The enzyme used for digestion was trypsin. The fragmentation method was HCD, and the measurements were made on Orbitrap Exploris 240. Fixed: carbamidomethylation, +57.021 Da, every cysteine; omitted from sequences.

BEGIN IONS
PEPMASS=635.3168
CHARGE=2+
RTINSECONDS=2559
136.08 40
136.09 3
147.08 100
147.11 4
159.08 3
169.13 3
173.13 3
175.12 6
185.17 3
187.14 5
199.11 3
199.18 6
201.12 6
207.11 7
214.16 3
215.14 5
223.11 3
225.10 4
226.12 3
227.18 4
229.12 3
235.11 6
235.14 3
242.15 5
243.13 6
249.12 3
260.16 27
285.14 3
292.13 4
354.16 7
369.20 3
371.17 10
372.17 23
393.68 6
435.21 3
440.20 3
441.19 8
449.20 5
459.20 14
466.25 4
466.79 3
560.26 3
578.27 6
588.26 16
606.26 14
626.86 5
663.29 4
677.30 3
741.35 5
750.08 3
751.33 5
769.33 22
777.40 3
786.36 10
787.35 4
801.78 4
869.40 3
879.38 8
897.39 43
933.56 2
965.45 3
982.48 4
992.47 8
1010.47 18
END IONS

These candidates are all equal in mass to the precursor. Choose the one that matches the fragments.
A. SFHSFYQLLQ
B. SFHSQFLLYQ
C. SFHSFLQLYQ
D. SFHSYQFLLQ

A
Match counts for b and y ions: 10 for A, 4 for B, 5 for C and 8 for D.

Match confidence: near certain, 99%
Peak labels: 136.08 = imm. Y | 147.08 = y1 | 199.18 = internal LL-CO | 207.11 = a2 | 225.10 = internal HS | 227.18 = internal LL | 235.11 = b2 | 243.13 = y2-NH3 | 260.16 = y2 | 285.14 = internal FH | 354.16 = b3-H2O | 372.17 = b3 | 440.20 = b7-H2O²⁺ | 441.19 = b4-H2O | 449.20 = b7²⁺ | 459.20 = b4 | 578.27 = a5 | 588.26 = b5-H2O | 606.26 = b5 | 751.33 = b6-H2O | 769.33 = b6 | 869.40 = a7 | 879.38 = b7-H2O | 897.39 = b7 | 982.48 = a8 | 992.47 = b8-H2O | 1010.47 = b8